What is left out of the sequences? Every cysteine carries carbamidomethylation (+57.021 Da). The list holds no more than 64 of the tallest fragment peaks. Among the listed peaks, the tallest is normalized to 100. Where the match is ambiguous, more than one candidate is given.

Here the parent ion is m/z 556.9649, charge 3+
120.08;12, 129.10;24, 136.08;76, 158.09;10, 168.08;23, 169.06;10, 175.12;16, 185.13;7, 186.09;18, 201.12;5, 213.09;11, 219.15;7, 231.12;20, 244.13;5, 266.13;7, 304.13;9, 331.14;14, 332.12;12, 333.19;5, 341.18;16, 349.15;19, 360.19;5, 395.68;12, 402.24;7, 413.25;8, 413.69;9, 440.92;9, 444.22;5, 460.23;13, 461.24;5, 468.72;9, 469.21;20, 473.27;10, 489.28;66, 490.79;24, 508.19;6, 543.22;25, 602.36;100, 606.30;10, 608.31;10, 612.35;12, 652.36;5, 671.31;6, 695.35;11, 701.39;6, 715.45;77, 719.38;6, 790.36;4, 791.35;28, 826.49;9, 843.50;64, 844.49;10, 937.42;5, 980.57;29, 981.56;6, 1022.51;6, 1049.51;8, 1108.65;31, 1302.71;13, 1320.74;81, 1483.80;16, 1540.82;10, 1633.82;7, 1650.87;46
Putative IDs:
  QGYPDKHQILSQVR (firm, 99%)
Modified residues: none | Formula: C73H117N23O22 | Theoretical neutral mass: 1667.8744 Da | Mass error: -0.9 ppm | Share of listed intensity explained: 76% | Backbone bonds with an ion: 12 of 13 | Taxon: Sordaria macrospora | Residues the ladder does not order: Q12-V13
Ions assigned:
120.08;12 ?, 129.10;24 ?, 136.08;76 Imm-Y, 158.09;10 a2, 168.08;23 b2-H2O, 169.06;10 b2-NH3, 175.12;16 y1, 185.13;7 ?, 186.09;18 b2, 201.12;5 internal LS, 213.09;11 internal PD, 219.15;7 ?, 231.12;20 ?, 244.13;5 internal DK, 266.13;7 internal HQ, 304.13;9 ?, 331.14;14 b3-H2O, 332.12;12 b3-NH3, 333.19;5 ?, 341.18;16 internal PDK, 349.15;19 b3, 360.19;5 ?, 395.68;12 ?, 402.24;7 y3, 413.25;8 y7-H2O²⁺, 413.69;9 b7²⁺, 440.92;9 y11³⁺, 444.22;5 ?, 460.23;13 ?, 461.24;5 ?, 468.72;9 b8-H2O²⁺, 469.21;20 b8-NH3²⁺, 473.27;10 ?, 489.28;66 y4, 490.79;24 y8²⁺, 508.19;6 ?, 543.22;25 b5-H2O, 602.36;100 y5, 606.30;10 internal PDKHQ, 608.31;10 ?, 612.35;12 y10²⁺, 652.36;5 y11-NH3²⁺, 671.31;6 b6-H2O, 695.35;11 ?, 701.39;6 ?, 715.45;77 y6, 719.38;6 internal PDKHQI, 790.36;4 ?, 791.35;28 ?, 826.49;9 ?, 843.50;64 y7, 844.49;10 ?, 937.42;5 b8-NH3, 980.57;29 y8, 981.56;6 ?, 1022.51;6 ?, 1049.51;8 b9-H2O, 1108.65;31 y9, 1302.71;13 y11-H2O, 1320.74;81 y11, 1483.80;16 y12, 1540.82;10 y13, 1633.82;7 ?, 1650.87;46 ?

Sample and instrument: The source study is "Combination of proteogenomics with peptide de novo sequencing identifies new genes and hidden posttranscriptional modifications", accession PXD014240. The sample originates from Sordaria macrospora. Experimental condition: strain: R19027 (wild type); genotype: wild type; genome: PRJNA391581; material: mycelium; time: 7 days; medium: BMM liquid medium; method: trypsin digestion, pH 8. Proteins were subjected to digestion with trypsin.